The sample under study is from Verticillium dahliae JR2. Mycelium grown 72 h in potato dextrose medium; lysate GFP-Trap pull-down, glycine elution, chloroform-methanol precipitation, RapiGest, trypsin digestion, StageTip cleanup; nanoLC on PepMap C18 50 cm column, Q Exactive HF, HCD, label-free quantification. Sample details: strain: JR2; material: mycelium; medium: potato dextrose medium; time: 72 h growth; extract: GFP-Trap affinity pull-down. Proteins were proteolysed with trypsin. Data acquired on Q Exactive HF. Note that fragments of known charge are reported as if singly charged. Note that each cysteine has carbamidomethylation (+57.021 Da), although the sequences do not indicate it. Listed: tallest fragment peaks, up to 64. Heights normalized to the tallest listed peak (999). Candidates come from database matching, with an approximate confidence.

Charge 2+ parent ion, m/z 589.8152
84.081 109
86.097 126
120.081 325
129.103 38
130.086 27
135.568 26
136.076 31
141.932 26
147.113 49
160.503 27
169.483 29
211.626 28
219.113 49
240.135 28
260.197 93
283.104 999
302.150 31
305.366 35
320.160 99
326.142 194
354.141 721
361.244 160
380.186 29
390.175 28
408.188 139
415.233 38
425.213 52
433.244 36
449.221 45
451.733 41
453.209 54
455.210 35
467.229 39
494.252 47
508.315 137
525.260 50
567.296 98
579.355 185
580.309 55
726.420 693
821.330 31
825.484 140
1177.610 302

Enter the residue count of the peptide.
11 amino acid residues.

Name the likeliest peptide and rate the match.
[Gln->pyro-Glu]-QGNAVFAFTLK [99%]

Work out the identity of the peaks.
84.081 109 K-NH3 immonium
86.097 126 L/I immonium
120.081 325 F immonium
129.103 38 y1-H2O
130.086 27 y1-NH3
135.568 26 ?
136.076 31 ?
141.932 26 ?
147.113 49 y1
160.503 27 ?
169.483 29 ?
211.626 28 ?
219.113 49 int FA
240.135 28 ?
260.197 93 y2
283.104 999 b3
302.150 31 int AFT-H2O
305.366 35 ?
320.160 99 int AFT
326.142 194 ?
354.141 721 b4
361.244 160 y3
380.186 29 ?
390.175 28 ?
408.188 139 ?
415.233 38 ?
425.213 52 a5
433.244 36 int AFTL
449.221 45 ?
451.733 41 ?
453.209 54 b5
455.210 35 ?
467.229 39 int FAFT
494.252 47 ?
508.315 137 y4
525.260 50 ?
567.296 98 ?
579.355 185 y5
580.309 55 ?
726.420 693 y6
821.330 31 ?
825.484 140 y7
1177.610 302 ?

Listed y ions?
y1, y2, y3, y4, y5, y6 and y7.

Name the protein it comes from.
SCP2 domain-containing protein (BJF96_g2721, A0A444S2U9), residues 33 to 43.